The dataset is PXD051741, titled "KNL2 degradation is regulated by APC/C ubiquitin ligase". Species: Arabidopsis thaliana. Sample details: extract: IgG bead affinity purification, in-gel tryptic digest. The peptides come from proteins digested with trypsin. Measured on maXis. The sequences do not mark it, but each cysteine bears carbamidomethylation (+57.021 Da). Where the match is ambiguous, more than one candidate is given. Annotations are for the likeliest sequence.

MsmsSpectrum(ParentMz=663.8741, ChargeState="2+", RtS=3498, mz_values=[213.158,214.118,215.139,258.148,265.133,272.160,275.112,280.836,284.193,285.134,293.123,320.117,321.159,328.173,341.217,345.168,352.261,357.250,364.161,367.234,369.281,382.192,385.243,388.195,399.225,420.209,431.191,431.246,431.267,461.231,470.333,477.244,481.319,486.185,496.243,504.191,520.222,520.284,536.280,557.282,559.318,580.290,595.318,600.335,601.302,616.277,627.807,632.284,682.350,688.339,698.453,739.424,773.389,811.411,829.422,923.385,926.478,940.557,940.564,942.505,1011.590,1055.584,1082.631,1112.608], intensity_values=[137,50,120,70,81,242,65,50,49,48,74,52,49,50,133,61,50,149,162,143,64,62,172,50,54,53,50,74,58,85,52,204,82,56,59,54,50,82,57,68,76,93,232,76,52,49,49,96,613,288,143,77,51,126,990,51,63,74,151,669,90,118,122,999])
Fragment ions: 595.318 y5, 682.350 y6 +S, 829.422 y7 +F, 942.505 y8 +L, 1055.584 y9 +L, 1112.608 y10 +G, 215.139 b2 +TI, 272.160 b3 +G, 385.243 b4 +L, 321.159 y2-NH3, 811.411 y7-H2O, 367.234 b4-H2O, 357.250 a4, 431.267 internal GLLF
Possible identities: {"TIGLLFSVASYR": 0.99}
Modifications: none; Elemental formula: C62H99N15O17; Matched intensity: 54%; Measured neutral mass: 1325.734 Da; Stretches of unproven order: T1-I2, V8-R12